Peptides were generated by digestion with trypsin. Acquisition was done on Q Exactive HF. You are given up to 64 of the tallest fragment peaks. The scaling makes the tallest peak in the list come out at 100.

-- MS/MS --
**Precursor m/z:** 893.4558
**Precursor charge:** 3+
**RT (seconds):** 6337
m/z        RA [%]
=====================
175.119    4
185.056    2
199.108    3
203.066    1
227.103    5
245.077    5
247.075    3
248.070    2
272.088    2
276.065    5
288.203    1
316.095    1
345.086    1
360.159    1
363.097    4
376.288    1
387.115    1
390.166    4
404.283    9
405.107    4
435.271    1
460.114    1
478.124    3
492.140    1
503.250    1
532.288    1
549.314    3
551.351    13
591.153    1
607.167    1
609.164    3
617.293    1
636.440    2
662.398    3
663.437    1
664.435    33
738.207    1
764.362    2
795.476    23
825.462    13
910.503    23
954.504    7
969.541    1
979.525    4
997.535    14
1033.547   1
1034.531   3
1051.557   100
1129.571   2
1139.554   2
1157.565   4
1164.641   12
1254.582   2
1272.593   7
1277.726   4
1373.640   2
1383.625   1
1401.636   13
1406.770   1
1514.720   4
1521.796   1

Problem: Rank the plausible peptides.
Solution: (+304.21)-VFIMDSC(+57.02)DELIPEYLNFIR - 99%

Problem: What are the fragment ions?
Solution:
- y1, 175.12
- int DS-H2O, 185.06
- int PE-CO, 199.11
- int DS, 203.07
- int PE, 227.10
- int DE, 245.08
- int MD, 247.08
- int SC(+57.02), 248.07
- int C(+57.02)D, 276.07
- y2, 288.20
- int DSC(+57.02)-H2O, 345.09
- int IMD, 360.16
- int DSC(+57.02), 363.10
- a1, 376.29
- int PEY, 390.17
- b1, 404.28
- int C(+57.02)DE, 405.11
- y3, 435.27
- int DSC(+57.02)D, 478.12
- int SC(+57.02)DE, 492.14
- int IPEY, 503.25
- y4-NH3, 532.29
- y4, 549.31
- b2, 551.35
- int PEYLN, 617.29
- a3, 636.44
- y5, 662.40
- b3, 664.44
- int PEYLNF, 764.36
- b4, 795.48
- y6, 825.46
- b5, 910.50
- y7, 954.50
- a6, 969.54
- b6-H2O, 979.53
- b6, 997.54
- y8-H2O, 1033.55
- y8-NH3, 1034.53
- y8, 1051.56
- a7, 1129.57
- b7-H2O, 1139.55
- b7, 1157.57
- y9, 1164.64
- b8-H2O, 1254.58
- b8, 1272.59
- y10, 1277.73
- a9, 1373.64
- b9-H2O, 1383.63
- b9, 1401.64
- y11, 1406.77
- b10, 1514.72
- y12, 1521.80

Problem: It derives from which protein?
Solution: Heat shock protein HSP 90-beta (Hsp90ab1, P34058), residues 360 to 378.

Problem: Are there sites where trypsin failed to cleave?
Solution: The peptide contains none.

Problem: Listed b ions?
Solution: b1, b2, b3, b4, b5, b6, b7, b8, b9 and b10.